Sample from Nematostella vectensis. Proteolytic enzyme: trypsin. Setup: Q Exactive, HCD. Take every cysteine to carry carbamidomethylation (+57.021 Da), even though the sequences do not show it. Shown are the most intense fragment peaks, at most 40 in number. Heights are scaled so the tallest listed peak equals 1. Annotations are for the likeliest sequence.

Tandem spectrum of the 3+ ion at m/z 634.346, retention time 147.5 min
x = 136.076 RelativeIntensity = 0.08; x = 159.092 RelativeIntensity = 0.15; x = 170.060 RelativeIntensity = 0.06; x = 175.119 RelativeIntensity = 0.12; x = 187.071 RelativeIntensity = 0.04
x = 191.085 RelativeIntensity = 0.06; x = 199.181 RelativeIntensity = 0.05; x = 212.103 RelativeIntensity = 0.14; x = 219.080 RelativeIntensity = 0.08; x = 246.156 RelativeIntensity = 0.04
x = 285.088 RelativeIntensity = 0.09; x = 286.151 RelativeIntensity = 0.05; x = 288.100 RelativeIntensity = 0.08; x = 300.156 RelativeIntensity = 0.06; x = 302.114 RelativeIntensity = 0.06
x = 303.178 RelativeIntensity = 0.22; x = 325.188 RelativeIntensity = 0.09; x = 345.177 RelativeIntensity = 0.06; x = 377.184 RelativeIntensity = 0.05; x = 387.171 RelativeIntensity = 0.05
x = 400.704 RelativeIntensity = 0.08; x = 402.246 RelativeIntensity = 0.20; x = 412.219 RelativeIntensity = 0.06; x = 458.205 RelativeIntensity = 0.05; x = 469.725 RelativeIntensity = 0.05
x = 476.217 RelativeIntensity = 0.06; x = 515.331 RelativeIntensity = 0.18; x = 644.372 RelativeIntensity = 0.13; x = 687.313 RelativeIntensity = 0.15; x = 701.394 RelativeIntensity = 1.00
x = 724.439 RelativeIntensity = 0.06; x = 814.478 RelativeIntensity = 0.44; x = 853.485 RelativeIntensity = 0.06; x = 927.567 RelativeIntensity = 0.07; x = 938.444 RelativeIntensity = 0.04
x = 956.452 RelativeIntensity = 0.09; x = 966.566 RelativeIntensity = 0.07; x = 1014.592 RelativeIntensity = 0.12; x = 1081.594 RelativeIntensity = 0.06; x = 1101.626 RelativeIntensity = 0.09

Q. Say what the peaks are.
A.
175.119 → y1
246.156 → y2
303.178 → y3
402.246 → y4
515.331 → y5
644.372 → y6
701.394 → y7
814.478 → y8
927.567 → y9
1014.592 → y10
1101.626 → y11
219.080 → b2
476.217 → b5
687.313 → b7
286.151 → y3-NH3
288.100 → b3-H2O
387.171 → b4-H2O
458.205 → b5-H2O
956.452 → b10-H2O
191.085 → a2
187.071 → internal-GE
212.103 → internal-PN
300.156 → internal-IGE
325.188 → internal-PNL
345.177 → internal-SSVA
412.219 → internal-PNLS

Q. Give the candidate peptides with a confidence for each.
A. MSSVAPNLSSLIGELVGAR
Match probability: 99%
Next best: none

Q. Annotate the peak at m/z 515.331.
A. The peak at m/z 515.331 is y5: the last 5 residues (LVGAR), charge 1+.

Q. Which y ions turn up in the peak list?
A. y1, y2, y3, y4, y5, y6, y7, y8, y9, y10 and y11.